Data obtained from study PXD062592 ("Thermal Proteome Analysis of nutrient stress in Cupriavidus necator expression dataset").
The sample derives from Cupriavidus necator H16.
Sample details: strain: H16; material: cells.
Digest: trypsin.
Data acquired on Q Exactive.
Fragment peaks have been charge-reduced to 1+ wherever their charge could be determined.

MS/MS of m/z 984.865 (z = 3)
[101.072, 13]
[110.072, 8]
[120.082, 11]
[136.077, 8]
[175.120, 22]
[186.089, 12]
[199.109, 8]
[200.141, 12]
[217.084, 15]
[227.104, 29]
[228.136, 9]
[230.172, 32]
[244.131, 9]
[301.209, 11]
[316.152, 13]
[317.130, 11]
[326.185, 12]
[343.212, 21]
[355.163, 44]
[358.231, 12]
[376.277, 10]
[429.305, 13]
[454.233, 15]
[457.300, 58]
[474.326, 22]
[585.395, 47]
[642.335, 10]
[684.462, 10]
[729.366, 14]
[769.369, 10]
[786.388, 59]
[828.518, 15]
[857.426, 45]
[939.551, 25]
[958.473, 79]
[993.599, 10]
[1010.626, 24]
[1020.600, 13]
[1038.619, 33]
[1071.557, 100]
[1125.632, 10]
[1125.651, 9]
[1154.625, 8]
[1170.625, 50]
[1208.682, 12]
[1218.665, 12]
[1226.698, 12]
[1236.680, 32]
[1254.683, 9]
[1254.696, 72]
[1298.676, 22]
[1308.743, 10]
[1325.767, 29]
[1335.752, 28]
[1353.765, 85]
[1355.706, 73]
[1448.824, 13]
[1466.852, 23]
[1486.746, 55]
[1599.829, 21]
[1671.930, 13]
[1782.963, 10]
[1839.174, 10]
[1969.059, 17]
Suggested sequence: AGVK[+229.1629]PEQVSEVIMGQVLTAGSGQNPAR (0.99)
Mods: a TMT 6/10/11-plex tag on K4
Calculated mass: 2951.5701 Da
Share of listed intensity explained: 77%
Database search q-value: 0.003
Species: Cupriavidus necator
Neutral mass: 2951.573 Da
Residues whose order the peaks leave open: A1-V3, P5-Q7, G22-N24, P25-A26
Ions assigned:
175.120  y1
343.212  y3
642.335  y6
729.366  y7
786.388  y8
857.426  y9
958.473  y10
1071.557  y11
1170.625  y12
1298.676  y13
1355.706  y14
1486.746  y15
1599.829  y16
228.136  b3
585.395  b4
939.551  b7
1038.619  b8
1125.651  b9
1254.683  b10
1353.765  b11
1466.852  b12
1782.963  b15
326.185  y3-NH3
769.369  y8-NH3
1020.600  b8-H2O
1236.680  b10-H2O
1335.752  b11-H2O
1448.824  b12-H2O
101.072  a2
200.141  a3
1010.626  a8
1226.698  a10
1325.767  a11
186.089  int GQ
199.109  int PE-CO
217.084  int SE
227.104  int PE
316.152  int VSE
317.130  int MGQ
355.163  int PEQ
454.233  int PEQV
230.172  whole tag